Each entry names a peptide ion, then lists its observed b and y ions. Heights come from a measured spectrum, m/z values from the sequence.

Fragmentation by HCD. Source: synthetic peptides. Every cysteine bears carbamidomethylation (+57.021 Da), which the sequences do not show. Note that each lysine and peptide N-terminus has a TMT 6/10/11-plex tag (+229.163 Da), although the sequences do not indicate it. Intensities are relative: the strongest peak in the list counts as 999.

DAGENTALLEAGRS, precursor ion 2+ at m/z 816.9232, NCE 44
262.151	50	y(2)
319.172	80	y(3)
345.197	999	b(1)
390.210	350	y(4)
416.234	270	b(2)
473.256	250	b(3)
519.252	60	y(5)
602.298	380	b(4)
632.336	50	y(6)
716.341	270	b(5)
817.389	220	b(6)
888.426	190	b(7)
1001.510	50	b(8)

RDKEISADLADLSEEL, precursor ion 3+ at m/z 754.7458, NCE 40
132.102	170	y(1)
251.153	20	b(2)(2+)
261.145	20	y(2)
386.271	40	b(1)
429.782	40	b(3)(2+)
494.303	120	b(4)(2+)
501.298	110	b(2)
550.845	50	b(5)(2+)
594.361	60	b(6)(2+)
629.880	50	b(7)(2+)
687.393	999	b(8)(2+)
743.935	150	b(9)(2+)
779.454	130	b(10)(2+)
836.967	829	b(11)(2+)
893.509	40	b(12)(2+)
937.025	20	b(13)(2+)
987.599	10	b(4)
1373.779	20	b(8)
1672.927	10	b(11)

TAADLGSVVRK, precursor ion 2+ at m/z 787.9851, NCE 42
331.218	669	b(1)
376.276	979	y(1)
402.255	410	b(2)
437.787	30	y(6)(2+)
473.292	190	b(3)
494.329	360	y(7)(2+)
532.377	80	y(2)
588.319	999	b(4)
600.351	130	b(10)(2+)
622.880	40	y(10)(2+)
701.403	140	b(5)
730.514	50	y(4)
758.425	160	b(6)
845.457	250	b(7)
874.567	190	y(6)
944.525	130	b(8)
987.651	859	y(7)
1043.593	130	b(9)
1102.678	90	y(8)
1173.715	160	y(9)
1244.752	170	y(10)

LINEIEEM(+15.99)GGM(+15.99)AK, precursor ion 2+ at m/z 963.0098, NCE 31
343.254	999	b(1)
376.276	519	y(1)
447.313	340	y(2)
456.338	759	b(2)
570.381	340	b(3)
594.348	40	y(3)
651.370	60	y(4)
699.424	749	b(4)
708.391	190	y(5)
812.508	509	b(5)
855.427	80	y(6)
941.551	390	b(6)
1070.593	320	b(7)
1113.512	80	y(8)
1217.629	50	b(8)
1226.596	50	y(9)
1274.650	30	b(9)
1331.671	30	b(10)
1355.638	20	y(10)
1469.681	60	y(11)
1478.707	20	b(11)
1549.744	20	b(12)
1582.765	30	y(12)

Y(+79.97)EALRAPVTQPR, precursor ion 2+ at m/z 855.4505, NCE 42
175.119	649	y(1)
272.172	999	y(2)
400.230	200	y(3)
473.200	490	b(1)
501.278	260	y(4)
507.255	110	b(6)(2+)
554.833	270	y(10)(2+)
602.242	569	b(2)
605.315	60	b(8)(2+)
619.354	110	y(11)(2+)
655.839	60	b(9)(2+)
673.280	589	b(3)
697.399	769	y(6)
719.868	250	b(10)(2+)
768.436	769	y(7)
786.364	380	b(4)
942.465	350	b(5)
1013.502	70	b(6)
1108.659	70	y(10)
1209.623	80	b(8)
1438.729	120	b(10)

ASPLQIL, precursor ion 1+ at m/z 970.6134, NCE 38
132.102	50	y(1)
245.186	20	y(2)
301.207	629	b(1)
373.245	30	y(3)
388.239	999	b(2)
485.292	70	b(3)
583.381	20	y(5)
598.376	509	b(4)
726.435	699	b(5)
839.519	120	b(6)

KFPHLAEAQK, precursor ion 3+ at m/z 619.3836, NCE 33
294.218	30	b(1)(2+)
367.752	210	b(2)(2+)
376.276	150	y(1)
416.278	20	b(3)(2+)
484.808	999	b(4)(2+)
504.334	120	y(2)
541.350	609	b(5)(2+)
561.827	30	y(8)(2+)
575.371	260	y(3)
576.868	420	b(6)(2+)
587.428	80	b(1)
641.390	380	b(7)(2+)
676.908	150	b(8)(2+)
704.414	270	y(4)
734.497	80	b(2)
740.937	100	b(9)(2+)
775.451	559	y(5)
888.535	240	y(6)
968.608	40	b(4)
1025.594	80	y(7)
1122.647	100	y(8)